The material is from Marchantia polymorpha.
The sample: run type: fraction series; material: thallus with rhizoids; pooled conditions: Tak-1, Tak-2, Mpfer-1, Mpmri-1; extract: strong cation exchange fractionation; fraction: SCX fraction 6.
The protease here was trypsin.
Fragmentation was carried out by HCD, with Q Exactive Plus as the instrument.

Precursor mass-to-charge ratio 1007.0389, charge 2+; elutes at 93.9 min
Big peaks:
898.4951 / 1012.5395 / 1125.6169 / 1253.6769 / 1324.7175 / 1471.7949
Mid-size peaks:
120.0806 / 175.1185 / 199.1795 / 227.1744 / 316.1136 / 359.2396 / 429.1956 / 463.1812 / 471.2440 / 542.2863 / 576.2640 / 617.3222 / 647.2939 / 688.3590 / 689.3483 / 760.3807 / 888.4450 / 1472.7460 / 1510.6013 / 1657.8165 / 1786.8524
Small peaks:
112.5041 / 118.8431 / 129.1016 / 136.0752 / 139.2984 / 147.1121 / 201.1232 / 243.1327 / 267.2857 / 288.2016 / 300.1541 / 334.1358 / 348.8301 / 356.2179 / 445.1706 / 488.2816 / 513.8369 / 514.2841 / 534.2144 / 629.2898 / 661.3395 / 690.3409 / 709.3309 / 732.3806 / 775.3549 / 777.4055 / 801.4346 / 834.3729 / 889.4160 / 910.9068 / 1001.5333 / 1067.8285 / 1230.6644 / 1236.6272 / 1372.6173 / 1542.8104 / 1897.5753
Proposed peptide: IIEDAFAQLNPLAEEALR (very high)
Modifications: none
Molecular formula: C90H145N23O29
Explained intensity: 75%
Bond coverage: 16 of 17
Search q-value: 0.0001
Protein match: HECT-type E3 ubiquitin transferase (AXG93_4625s1040, A0A176VT18)
Residues: 683-700
Taxon: Marchantia polymorpha
Residues whose order the peaks leave open: none
Peak labels: 175.1185: y1, 288.2016: y2, 359.2396: y3, 488.2816: y4, 617.3222: y5, 688.3590: y6, 801.4346: y7, 898.4951: y8, 1012.5395: y9, 1125.6169: y10, 1253.6769: y11, 1324.7175: y12, 1471.7949: y13, 1542.8104: y14, 227.1744: b2, 356.2179: b3, 471.2440: b4, 542.2863: b5, 689.3483: b6, 760.3807: b7, 888.4450: b8, 1001.5333: b9, 199.1795: a2, 514.2841: a5, 243.1327: int(IE), 316.1136: int(EDA), 334.1358: int(DAF), 429.1956: int(IEDA), 463.1812: int(EDAF), 120.0806: immonium F